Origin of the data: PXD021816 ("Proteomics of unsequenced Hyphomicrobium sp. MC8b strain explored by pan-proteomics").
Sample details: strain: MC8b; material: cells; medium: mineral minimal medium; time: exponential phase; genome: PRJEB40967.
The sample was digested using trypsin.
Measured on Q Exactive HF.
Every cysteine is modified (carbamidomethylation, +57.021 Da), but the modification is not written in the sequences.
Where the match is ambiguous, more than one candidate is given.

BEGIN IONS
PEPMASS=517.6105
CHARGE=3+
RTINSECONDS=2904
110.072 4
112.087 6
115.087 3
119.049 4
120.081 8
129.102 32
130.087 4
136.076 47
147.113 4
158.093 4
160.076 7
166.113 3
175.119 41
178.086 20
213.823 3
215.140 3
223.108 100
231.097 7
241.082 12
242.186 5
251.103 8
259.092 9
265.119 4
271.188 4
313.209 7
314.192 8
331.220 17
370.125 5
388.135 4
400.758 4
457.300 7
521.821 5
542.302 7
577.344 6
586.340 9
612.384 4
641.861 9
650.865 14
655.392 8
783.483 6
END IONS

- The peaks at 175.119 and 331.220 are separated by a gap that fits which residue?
  The difference is 156.101, which corresponds to arginine (R), residue mass 156.101.

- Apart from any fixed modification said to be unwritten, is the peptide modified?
  Negative.

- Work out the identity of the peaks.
  175.119: y1
331.220: y2
166.113: y2++
400.758: y6++
457.300: y7++
521.821: y8++
586.340: y9++
650.865: y10++
251.103: b2
158.093: y1-NH3
313.209: y2-H2O
314.192: y2-NH3
542.302: y4-NH3
655.392: y5-NH3
783.483: y6-NH3
641.861: y10-H2O++
223.108: a2
231.097: int(EE-CO)
241.082: int(EE-H2O)
242.186: int(LK)
259.092: int(EE)
370.125: int(EEE-H2O)
388.135: int(EEE)
112.087: Imm-R-NH3
136.076: Imm-Y

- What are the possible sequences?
  * SYEEELKLLDRR | firm, 99%

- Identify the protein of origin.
  Phosphate-specific transport system accessory protein PhoU (HYPDE_24003, N0B7I1, Hyphomicrobium denitrificans), residues 8 to 19.

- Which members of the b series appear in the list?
  b2.

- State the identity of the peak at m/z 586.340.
  m/z 586.340 = y9++; the last 9 residues (EELKLLDRR), charge 2+.